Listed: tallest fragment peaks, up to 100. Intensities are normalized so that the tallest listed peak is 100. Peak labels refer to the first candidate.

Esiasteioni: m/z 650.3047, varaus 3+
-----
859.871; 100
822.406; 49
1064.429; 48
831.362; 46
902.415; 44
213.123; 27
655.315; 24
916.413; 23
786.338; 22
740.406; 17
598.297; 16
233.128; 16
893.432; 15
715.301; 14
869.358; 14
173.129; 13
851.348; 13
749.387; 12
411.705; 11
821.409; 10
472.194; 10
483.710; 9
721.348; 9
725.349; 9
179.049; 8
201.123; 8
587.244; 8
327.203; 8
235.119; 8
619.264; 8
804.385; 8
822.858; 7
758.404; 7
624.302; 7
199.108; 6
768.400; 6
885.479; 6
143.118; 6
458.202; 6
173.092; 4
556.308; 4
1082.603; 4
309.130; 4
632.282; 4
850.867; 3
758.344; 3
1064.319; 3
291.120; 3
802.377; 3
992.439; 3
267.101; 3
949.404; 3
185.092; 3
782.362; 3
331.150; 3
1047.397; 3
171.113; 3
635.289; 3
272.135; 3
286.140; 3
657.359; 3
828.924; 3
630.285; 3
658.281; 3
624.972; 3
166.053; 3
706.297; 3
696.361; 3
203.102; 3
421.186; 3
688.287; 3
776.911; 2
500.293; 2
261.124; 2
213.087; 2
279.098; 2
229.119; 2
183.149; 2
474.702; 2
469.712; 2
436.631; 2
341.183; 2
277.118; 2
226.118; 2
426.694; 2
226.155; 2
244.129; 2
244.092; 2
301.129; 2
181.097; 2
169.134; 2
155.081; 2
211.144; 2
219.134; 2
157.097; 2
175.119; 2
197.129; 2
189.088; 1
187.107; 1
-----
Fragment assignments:
885.479 → y9
272.135 → b2 +RD
458.202 → b4 +GE
587.244 → b5 +E
658.281 → b6 +A
715.301 → b7 +G
786.338 → b8 +A
949.404 → b9 +Y
1064.429 → b10 +D
831.362 → b16 2+
859.871 → b17 2+ +G
916.413 → b18 2+ +I
1047.397 → b10-NH3
850.867 → b17-H2O 2+
630.285 → a6
758.344 → a8
244.092 → int(ADG)
286.140 → int(DGI)
598.297 → int(PRTADG)
Candidate sequences:
#1 RDGEEAGAYDGPRTADGIV, 0.99
PTMs: none; Elemental formula: C80H125N25O32; Calculated monoisotopic mass: 1947.8922 Da; Error: +0.0 ppm; Bond coverage: 11 of 18; Precursor neutral mass: 1947.892 Da; Residues whose order the peaks leave open: R1-D2, G3-E4, G11-D16

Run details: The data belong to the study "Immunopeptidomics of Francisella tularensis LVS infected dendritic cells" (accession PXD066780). Digestion: none; peptides measured without protease treatment. The mass spectrometer was Q Exactive.